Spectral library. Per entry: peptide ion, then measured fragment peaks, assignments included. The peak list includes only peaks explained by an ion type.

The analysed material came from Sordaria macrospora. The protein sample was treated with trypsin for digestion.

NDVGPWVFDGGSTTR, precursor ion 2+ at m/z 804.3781
* 127.087(3) [int. GP-CO]
* 155.081(4) [int. GP]
* 159.092(6) [imm. W]
* 175.119(4) [y1]
* 202.082(8) [a2]
* 212.066(2) [b2-H2O]
* 230.077(41) [b2]
* 256.144(9) [int. PW-CO]
* 284.140(16) [int. PW]
* 311.135(5) [b3-H2O]
* 312.119(4) [b3-NH3]
* 329.145(23) [b3]
* 341.161(14) [int. GPW]
* 383.207(5) [int. PWV]
* 386.167(4) [b4]
* 440.229(7) [int. VGPW]
* 521.271(3) [y5]
* 578.290(44) [y6]
* 640.305(4) [y12^2+]
* 652.271(3) [b6-NH3]
* 669.302(2) [b6]
* 693.317(24) [y7]
* 751.341(3) [b7-NH3]
* 822.371(2) [y8-H2O]
* 840.386(100) [y8]
* 939.453(53) [y9]
* 1125.532(17) [y10]
* 1222.585(66) [y11]
* 1279.608(81) [y12]
* 1378.671(6) [y13]
Posterior probability: 99%

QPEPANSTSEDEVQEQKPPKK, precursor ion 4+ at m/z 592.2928
* 171.077(8) [int. ST-H2O]
* 189.087(14) [int. ST]
* 208.108(9) [b2-H2O]
* 209.092(34) [b2-NH3]
* 217.082(16) [int. SE]
* 226.155(7) [int. KP]
* 227.103(12) [int. PE]
* 245.077(15) [int. ED]
* 258.109(8) [int. QE]
* 283.139(17) [int. PAN]
* 323.208(22) [int. KPP]
* 332.109(8) [int. SED]
* 338.134(21) [b3-NH3]
* 372.258(8) [y3]
* 435.192(9) [b4-NH3]
* 451.303(12) [y4-H2O]
* 461.151(8) [int. SEDE]
* 469.313(100) [y4]
* 505.242(20) [b5-H2O]
* 506.231(13) [b5-NH3]
* 597.416(10) [y5]
* 619.282(28) [b6-H2O]
* 637.296(11) [b6]
* 706.311(23) [b7-H2O]
* 708.431(8) [y6-NH3]
* 854.511(27) [y7]
* 964.540(9) [y8-H2O]
* 965.542(21) [y8-NH3]
* 982.568(31) [y8]
* 1081.623(22) [y9]
* 1325.702(43) [y11]
* 1454.743(21) [y12]
* 1541.779(57) [y13]
Posterior probability: 99%